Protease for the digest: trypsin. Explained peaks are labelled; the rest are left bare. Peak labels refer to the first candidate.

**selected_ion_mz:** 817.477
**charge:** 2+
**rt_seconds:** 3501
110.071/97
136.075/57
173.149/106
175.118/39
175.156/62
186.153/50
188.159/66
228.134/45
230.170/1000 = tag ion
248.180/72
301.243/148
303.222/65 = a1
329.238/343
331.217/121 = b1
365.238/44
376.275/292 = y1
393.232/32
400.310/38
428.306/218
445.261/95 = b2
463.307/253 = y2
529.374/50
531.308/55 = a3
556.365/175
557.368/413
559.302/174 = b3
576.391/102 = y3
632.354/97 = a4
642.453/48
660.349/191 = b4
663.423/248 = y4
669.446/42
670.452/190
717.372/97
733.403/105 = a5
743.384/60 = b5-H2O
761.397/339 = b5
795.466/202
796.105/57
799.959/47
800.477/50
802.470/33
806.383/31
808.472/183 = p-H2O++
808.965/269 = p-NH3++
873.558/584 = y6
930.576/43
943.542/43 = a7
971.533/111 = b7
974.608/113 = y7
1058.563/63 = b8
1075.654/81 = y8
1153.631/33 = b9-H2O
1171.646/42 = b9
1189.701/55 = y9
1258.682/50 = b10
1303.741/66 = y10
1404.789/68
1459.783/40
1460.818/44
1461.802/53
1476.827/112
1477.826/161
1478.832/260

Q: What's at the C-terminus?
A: K (lysine).

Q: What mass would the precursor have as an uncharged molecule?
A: Multiplying (m/z − 1.00728) by 2 gives a neutral mass of 1632.939 Da.

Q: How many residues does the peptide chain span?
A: 11 amino acid residues.

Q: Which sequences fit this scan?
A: [TMT6plex]-TNNTTPISLSK[TMT6plex]
Reliability: almost certain, 99%
Other candidates: nothing close

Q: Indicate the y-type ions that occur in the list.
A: y1, y2, y3, y4, y6, y7, y8, y9 and y10.

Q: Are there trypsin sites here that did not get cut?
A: No site was missed.

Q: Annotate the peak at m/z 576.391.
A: At m/z 576.391 the ion is y3, which denotes the last 3 residues (LSK), charge 1+.

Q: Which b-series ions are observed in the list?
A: b1, b2, b3, b4, b5, b7, b8, b9 and b10.